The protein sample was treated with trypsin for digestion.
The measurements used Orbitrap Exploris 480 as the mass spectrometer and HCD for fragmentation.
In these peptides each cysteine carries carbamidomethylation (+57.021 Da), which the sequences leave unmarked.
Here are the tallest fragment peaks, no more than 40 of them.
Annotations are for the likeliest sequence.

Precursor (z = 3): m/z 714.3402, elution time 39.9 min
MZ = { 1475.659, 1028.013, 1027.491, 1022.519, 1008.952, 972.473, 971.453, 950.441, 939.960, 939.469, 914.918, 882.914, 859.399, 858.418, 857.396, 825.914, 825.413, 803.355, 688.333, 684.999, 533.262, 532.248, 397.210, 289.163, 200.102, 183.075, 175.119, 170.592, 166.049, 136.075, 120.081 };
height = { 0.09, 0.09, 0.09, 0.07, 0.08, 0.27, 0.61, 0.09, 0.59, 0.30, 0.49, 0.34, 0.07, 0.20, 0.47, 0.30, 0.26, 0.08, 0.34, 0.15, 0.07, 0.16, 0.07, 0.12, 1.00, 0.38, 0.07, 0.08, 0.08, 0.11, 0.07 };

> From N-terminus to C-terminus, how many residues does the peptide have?
It has 18 residues.

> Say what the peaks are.
b_2 = 200.102, y_16^2 = 971.453, y_15^2 = 914.918, y_14^2 = 857.396, b_2-NH3 = 183.075, y_6 = 688.333, y_15-CH4SO^2 = 882.914, y_4 = 532.248, y_2 = 289.163, immonium Y = 136.075, y_8 = 950.441, y_7 = 803.355, immonium F = 120.081, y_1 = 175.119

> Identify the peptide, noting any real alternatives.
AQIDYRPLSM[Oxidation]FDGVNENR (prob. 99%)

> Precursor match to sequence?
Against the calculated m/z of 714.3409, the error is -0.9 ppm.